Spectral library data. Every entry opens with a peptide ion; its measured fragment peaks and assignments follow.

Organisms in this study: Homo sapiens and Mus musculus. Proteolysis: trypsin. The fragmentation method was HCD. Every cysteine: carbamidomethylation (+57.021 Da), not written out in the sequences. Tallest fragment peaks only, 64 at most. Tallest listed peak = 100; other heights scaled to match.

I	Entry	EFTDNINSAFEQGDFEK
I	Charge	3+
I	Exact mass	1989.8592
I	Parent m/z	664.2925
#	m/z	Relative	annotation
1	110.07	36
2	120.08	100	Imm-F
3	120.09	8
4	129.10	44	y1-H2O
5	130.09	18	y1-NH3
6	136.08	18
7	147.11	34	y1
8	157.06	7
9	171.07	9
10	171.11	8
11	173.13	11
12	175.12	15
13	183.15	8
14	185.16	8
15	186.09	9	internal QG
16	189.09	9
17	201.12	8
18	202.08	7	internal NS
19	213.09	7
20	213.16	9
21	231.11	8
22	249.12	19	a2
23	258.14	9	y2-H2O
24	262.14	9
25	277.12	14	b2
26	294.18	9
27	314.14	9
28	317.22	7
29	331.13	7
30	348.19	17
31	360.16	7	b3-H2O
32	423.22	12	y3
33	464.28	7
34	519.29	7
35	595.27	26	y5
36	606.31	11
37	607.24	14	b5
38	624.31	7
39	702.31	10	b6-H2O
40	706.32	17	y6-NH3
41	709.36	9
42	720.34	8
43	723.34	21	y6
44	750.88	7
45	751.39	9
46	753.41	11
47	775.38	8
48	817.36	7
49	825.37	9
50	832.40	9
51	834.37	16	b7
52	840.91	17
53	841.41	30
54	852.37	27	y7
55	853.39	11
56	881.93	10
57	891.45	9
58	937.49	8
59	973.46	7
60	999.44	39	y8
61	1001.46	7
62	1070.47	9	y9
63	1071.48	9	y9 isotope
64	1157.52	12	y10
Est. probability: 0.99

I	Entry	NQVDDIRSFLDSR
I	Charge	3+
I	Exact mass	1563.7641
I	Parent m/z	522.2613
#	m/z	Relative	annotation
1	115.05	6
2	120.08	10	Imm-F
3	129.10	4
4	132.08	33
5	136.08	13
6	143.12	3
7	147.11	3
8	173.13	4
9	175.12	8	y1
10	181.06	3
11	183.11	6
12	184.07	6
13	198.09	3
14	209.06	7
15	226.08	15	b2-NH3
16	238.12	3
17	243.11	21	b2
18	245.13	3	y2-NH3
19	249.16	7
20	262.15	100	y2
21	263.10	8
22	266.11	6
23	279.15	4
24	280.13	6
25	308.12	3
26	342.18	2	b3
27	377.18	8	y3
28	440.73	5	y7++
29	472.29	3
30	478.24	4
31	490.26	5	y4
32	497.28	74	y8++
33	505.24	3
34	510.58	6
35	537.19	4
36	554.79	15	y9++
37	564.34	5
38	603.30	5	y10-H2O++
39	612.30	59	y10++
40	617.29	6
41	619.32	3	y5-H2O
42	637.33	3	y5
43	661.84	62	y11++
44	664.40	3
45	666.83	6
46	670.35	3
47	717.35	11	y12-NH3++
48	722.43	3
49	724.36	9	y6
50	725.87	6	y12++
51	726.38	3
52	730.86	10
53	732.40	23
54	764.45	8
55	765.45	10
56	847.43	6
57	863.44	3	y7-NH3
58	922.55	4
59	941.47	2
60	944.44	2
61	962.46	18
62	963.45	5
63	1061.53	22
64	1172.55	3
Est. probability: 0.99

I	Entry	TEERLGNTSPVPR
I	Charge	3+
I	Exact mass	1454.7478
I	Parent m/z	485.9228
#	m/z	Relative	annotation
1	110.07	55
2	129.10	33
3	130.09	20
4	131.12	13
5	136.08	8
6	143.12	8
7	147.11	30
8	158.09	6	y1-NH3
9	175.12	10	y1
10	185.16	100
11	199.18	17
12	203.10	19	a2
13	209.14	5
14	213.16	33
15	225.12	7
16	227.18	8
17	231.10	10	b2
18	234.65	13	y4++
19	237.13	9
20	242.15	13
21	249.10	11
22	255.15	11	y2-NH3
23	258.14	11
24	272.17	18	y2
25	276.16	10
26	346.21	5
27	379.21	15
28	417.24	7
29	442.22	7	b8-H2O++
30	468.29	79	y4
31	488.28	8
32	496.24	13
33	499.74	18
34	500.24	40
35	554.76	6
36	555.25	28
37	555.76	36
38	564.27	13
39	602.33	11
40	603.29	11
41	604.32	7
42	613.34	21	y11++
43	620.31	13
44	620.81	62
45	625.28	13
46	634.78	6
47	639.25	5
48	656.30	6
49	677.35	37
50	754.28	20
51	762.34	28
52	763.34	39
53	800.39	17	b7
54	853.36	6
55	861.41	17
56	862.41	26
57	883.42	8	b8-H2O
58	901.44	5	b8
59	965.45	6
60	998.46	16
61	999.47	41
62	1094.51	7
63	1110.51	5
64	1127.53	6
Est. probability: 0.99